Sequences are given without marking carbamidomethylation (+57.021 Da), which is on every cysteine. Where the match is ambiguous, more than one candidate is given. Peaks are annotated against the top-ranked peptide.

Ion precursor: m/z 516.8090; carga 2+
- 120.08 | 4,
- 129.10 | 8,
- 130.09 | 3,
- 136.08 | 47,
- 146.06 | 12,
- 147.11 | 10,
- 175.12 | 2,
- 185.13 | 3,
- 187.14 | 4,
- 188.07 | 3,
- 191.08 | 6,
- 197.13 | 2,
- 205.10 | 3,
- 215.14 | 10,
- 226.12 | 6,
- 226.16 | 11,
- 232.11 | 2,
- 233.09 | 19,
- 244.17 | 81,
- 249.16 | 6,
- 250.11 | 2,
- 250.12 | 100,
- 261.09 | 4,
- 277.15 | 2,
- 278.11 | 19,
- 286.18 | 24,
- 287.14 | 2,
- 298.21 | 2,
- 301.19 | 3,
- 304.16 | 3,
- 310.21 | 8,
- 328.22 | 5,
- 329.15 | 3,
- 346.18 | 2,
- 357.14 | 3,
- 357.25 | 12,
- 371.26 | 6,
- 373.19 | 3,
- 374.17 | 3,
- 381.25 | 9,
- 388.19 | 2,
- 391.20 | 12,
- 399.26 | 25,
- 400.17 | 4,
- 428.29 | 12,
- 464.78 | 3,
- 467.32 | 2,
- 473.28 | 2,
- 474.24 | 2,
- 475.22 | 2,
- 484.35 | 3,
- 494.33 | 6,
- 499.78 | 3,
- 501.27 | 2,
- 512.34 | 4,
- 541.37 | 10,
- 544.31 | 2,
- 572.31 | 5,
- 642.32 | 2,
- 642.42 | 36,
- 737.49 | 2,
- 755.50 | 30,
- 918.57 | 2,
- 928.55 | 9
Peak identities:
m/z 129.10: y1-H2O
m/z 130.09: y1-NH3
m/z 136.08: immonium Y
m/z 147.11: y1
m/z 185.13: internal IA
m/z 187.14: internal LT-CO
m/z 197.13: internal LT-H2O
m/z 215.14: internal LT
m/z 226.16: y2-H2O
m/z 244.17: y2
m/z 249.16: internal YL-CO
m/z 250.12: a2
m/z 261.09: b2-NH3
m/z 277.15: internal YL
m/z 278.11: b2
m/z 286.18: internal TIA
m/z 298.21: internal IAL
m/z 310.21: internal LTI-H2O
m/z 328.22: internal LTI
m/z 357.25: y3
m/z 373.19: b3-H2O
m/z 374.17: b3-NH3
m/z 391.20: b3
m/z 399.26: internal LTIA
m/z 428.29: y4
m/z 474.24: b4-H2O
m/z 475.22: b4-NH3
m/z 541.37: y5
m/z 642.42: y6
m/z 737.49: y7-H2O
m/z 755.50: y7
m/z 918.57: y8
Likeliest peptide: NYLTIALPK
Probability correct: 0.99
Mods: none | Formula: C49H81N11O13 | Share of listed intensity explained: 79% | Protein: ATP phosphoribosyltransferase (hisG, A0A857DLY6) | Protein's organism: Dehalobacter restrictus

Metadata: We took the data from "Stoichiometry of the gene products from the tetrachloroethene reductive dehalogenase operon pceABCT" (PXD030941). Sample from Dehalobacter restrictus. The digestion used trypsin. Setup: Orbitrap Exploris 480, HCD.